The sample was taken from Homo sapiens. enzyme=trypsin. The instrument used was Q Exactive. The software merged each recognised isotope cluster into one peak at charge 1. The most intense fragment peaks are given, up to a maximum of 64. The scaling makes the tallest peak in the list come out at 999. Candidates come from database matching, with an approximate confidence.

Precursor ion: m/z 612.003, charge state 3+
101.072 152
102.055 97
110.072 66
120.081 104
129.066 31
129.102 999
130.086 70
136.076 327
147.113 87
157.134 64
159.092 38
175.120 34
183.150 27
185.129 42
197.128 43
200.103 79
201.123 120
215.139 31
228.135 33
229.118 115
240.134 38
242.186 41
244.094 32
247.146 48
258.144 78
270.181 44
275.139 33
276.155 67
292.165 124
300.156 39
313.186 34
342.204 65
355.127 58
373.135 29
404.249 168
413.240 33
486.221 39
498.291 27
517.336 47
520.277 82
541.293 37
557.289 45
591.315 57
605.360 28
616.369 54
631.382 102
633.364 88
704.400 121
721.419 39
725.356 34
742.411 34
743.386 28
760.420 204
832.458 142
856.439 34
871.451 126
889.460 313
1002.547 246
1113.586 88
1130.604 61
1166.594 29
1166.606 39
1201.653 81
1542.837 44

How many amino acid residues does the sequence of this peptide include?
Residue count: 15.

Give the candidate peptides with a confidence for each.
YKLDIAQLEENLKEK
Match probability: 99%

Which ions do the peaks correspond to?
{"y1": 147.113, "y2": 276.155, "y3": 404.249, "y4": 517.336, "y5": 631.382, "y6": 760.420, "y7": 889.460, "y8": 1002.547, "y9": 1130.604, "y10": 1201.653, "y13": 1542.837, "b2": 292.165, "b4": 520.277, "b5": 633.364, "b6": 704.400, "b7": 832.458, "y1-H2O": 129.102, "y1-NH3": 130.086, "y2-H2O": 258.144, "y6-H2O": 742.411, "y6-NH3": 743.386, "y7-H2O": 871.451, "y9-NH3": 1113.586, "y9-NH3^2": 557.289, "b2-NH3": 275.139, "int IA-CO": 157.134, "int IA": 185.129, "int AQ": 200.103, "int LD-CO": 201.123, "int NL": 228.135, "int LD": 229.118, "int KL": 242.186, "int EN": 244.094, "int DIA": 300.156, "int IAQ": 313.186, "int LDI": 342.204, "int EEN-H2O": 355.127, "int EEN": 373.135, "int LDIA": 413.240, "int LEEN": 486.221, "imm(Q)": 101.072, "imm(E)": 102.055, "imm(Y)": 136.076}

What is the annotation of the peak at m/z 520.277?
Assignment for m/z 520.277: b4, i.e. the first 4 residues (YKLD), charge 1+.